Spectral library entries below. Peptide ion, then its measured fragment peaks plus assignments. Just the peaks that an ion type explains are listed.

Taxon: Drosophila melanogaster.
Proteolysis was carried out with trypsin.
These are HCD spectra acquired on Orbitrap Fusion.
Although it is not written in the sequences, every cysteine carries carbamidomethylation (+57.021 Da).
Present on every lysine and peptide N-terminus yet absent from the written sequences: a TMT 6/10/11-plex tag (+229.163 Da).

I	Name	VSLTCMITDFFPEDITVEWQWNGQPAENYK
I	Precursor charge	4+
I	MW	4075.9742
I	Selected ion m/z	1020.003
950.514|1.00 y6
921.473|0.82 b6
790.432|0.78 b5
120.081|0.67 F immonium
342.129|0.64 internal-PED
1250.631|0.48 b9
159.091|0.33 W immonium
653.382|0.26 y3
376.275|0.26 y1
1034.557|0.25 b7
630.402|0.23 b4
1135.596|0.23 b8
539.339|0.22 y2
782.425|0.20 y4
230.169|0.18 tag ion
455.213|0.18 internal-PEDI
529.355|0.15 b3
1397.697|0.13 b10
853.461|0.13 y5
1249.634|0.12 y9
227.102|0.12 internal-PE
315.145|0.11 internal-WQ
133.043|0.11 C(cam) immonium
568.305|0.11 y8^2
330.166|0.11 internal-ITD
217.081|0.10 internal-TD
475.760|0.10 y6^2
169.097|0.10 internal-PA
1544.770|0.10 b11
329.238|0.09 b1
612.392|0.09 b4-18
762.438|0.09 a5
556.261|0.09 internal-PEDIT
1436.715|0.08 y10 13C
416.270|0.08 b2
559.301|0.08 y8-18^2
141.102|0.08 internal-PA-28
199.108|0.08 internal-PE-28
1435.715|0.08 y10
893.479|0.07 a6
298.139|0.06 internal-PAE
312.155|0.06 internal-ITD-18
201.123|0.06 internal-SL
1006.561|0.05 a7
1232.612|0.05 b9-18
933.490|0.05 y6-17
489.197|0.05 internal-FPED
How sure: 99%

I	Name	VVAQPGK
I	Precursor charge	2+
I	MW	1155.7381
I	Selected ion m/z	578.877
230.170|1.00 tag ion
530.349|0.57 y3
329.238|0.30 b1
627.402|0.25 b4
499.343|0.21 b3
428.306|0.21 b2
376.275|0.18 y1
301.243|0.17 a1
729.444|0.14 y5
828.513|0.12 y6
641.382|0.09 y4-17
599.407|0.09 a4
433.296|0.07 y2
658.408|0.05 y4
471.350|0.03 a3
400.312|0.03 a2
How sure: 99%

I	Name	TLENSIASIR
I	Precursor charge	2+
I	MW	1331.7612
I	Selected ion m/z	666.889
175.119|1.00 y1
230.170|0.95 tag ion
774.419|0.72 b5
331.217|0.35 b1
760.431|0.31 y7
958.539|0.29 b7
687.387|0.26 b4
573.345|0.26 b3
1002.558|0.25 y9
201.123|0.23 internal-SI
756.407|0.22 b5-18
887.501|0.22 b6
173.128|0.21 internal-SI-28
889.474|0.20 y8
271.176|0.19 y2-17
1045.574|0.17 b8
657.881|0.16 parent-18^2
158.092|0.15 y1-17
297.156|0.14 internal-NSI-18
646.386|0.13 y6
1027.563|0.13 b8-18
746.424|0.13 a5
303.223|0.11 a1
859.508|0.11 a6
444.301|0.11 b2
112.087|0.10 R-17 immonium
157.133|0.10 internal-IA-28
185.128|0.09 internal-IA
288.203|0.09 y2
375.235|0.09 y3
869.492|0.08 b6-18
743.406|0.08 y7-17
315.165|0.07 internal-NSI
658.373|0.07 parent-17^2
How sure: 99%

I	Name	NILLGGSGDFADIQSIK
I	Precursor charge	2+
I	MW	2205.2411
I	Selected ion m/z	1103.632
344.213|1.00 b1
457.297|0.95 b2
230.170|0.94 tag ion
570.381|0.87 b3
376.276|0.63 y1
429.302|0.48 a2
683.466|0.45 b4
576.393|0.35 y3
817.535|0.32 y5
704.450|0.27 y4
1390.724|0.22 b12 13C
316.218|0.21 a1
1056.588|0.20 b9
489.360|0.19 y2
1389.718|0.15 b12
740.488|0.12 b5
1003.596|0.11 y7
120.081|0.11 F immonium
687.424|0.10 y4-17
542.388|0.10 a3
797.509|0.10 b6
932.559|0.09 y6
1095.122|0.08 parent-17^2
1523.794|0.08 y13
1150.671|0.06 y8
1506.767|0.06 y13-17
1274.693|0.05 b11
1467.770|0.05 y12 13C
655.469|0.05 a4
1636.871|0.05 y14
334.140|0.04 internal-DFA
1466.773|0.04 y12
884.541|0.04 b7
How sure: 99%

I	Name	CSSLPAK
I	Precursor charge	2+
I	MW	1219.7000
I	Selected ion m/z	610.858
544.365|1.00 y3
230.170|0.66 tag ion
564.265|0.51 b3
677.349|0.49 b4
649.354|0.28 a4
376.275|0.27 y1
390.200|0.21 b1
362.205|0.20 a1
831.512|0.19 y6
536.270|0.16 a3
546.253|0.14 b3-18
477.233|0.13 b2
657.449|0.11 y4
845.435|0.09 b6
744.482|0.08 y5
447.313|0.07 y2
659.338|0.07 b4-18
449.238|0.07 a2
774.403|0.03 b5
601.852|0.03 parent-18^2
817.445|0.02 a6
169.097|0.02 internal-PA
How sure: 99%

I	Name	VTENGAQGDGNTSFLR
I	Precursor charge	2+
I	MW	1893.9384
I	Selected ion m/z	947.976
794.414|1.00 y7
230.170|0.91 tag ion
175.119|0.44 y1
329.238|0.42 b1
301.243|0.37 a1
1566.713|0.31 y15
801.428|0.24 b6
1101.535|0.24 b9
1336.622|0.20 y13
430.286|0.20 b2
559.329|0.19 b3
730.392|0.17 b5
939.462|0.15 parent-17^2
966.463|0.14 y9
1465.669|0.14 y14
531.333|0.14 a3
929.486|0.13 b7
1222.577|0.13 y12
673.371|0.12 b4
271.176|0.09 y2-17
938.968|0.09 parent-18^2
773.430|0.09 a6
720.366|0.08 y6-17
120.081|0.08 F immonium
418.244|0.07 y3-17
158.092|0.07 y1-17
522.303|0.07 y4
1158.561|0.07 b10
1094.519|0.06 y10
623.351|0.05 y5
1165.555|0.05 y11
1447.652|0.05 y14-18
986.508|0.05 b8
909.441|0.05 y8
1549.688|0.05 y15-17
901.495|0.04 a7
1442.661|0.04 b13-18
892.414|0.04 y8-17
1272.602|0.04 b11
288.202|0.04 y2
1319.600|0.04 y13-17
1084.511|0.03 b9-17
235.107|0.03 internal-SF
777.388|0.03 y7-17
737.393|0.03 y6
776.404|0.03 y7-18
702.397|0.03 a5
402.291|0.03 a2
How sure: 99%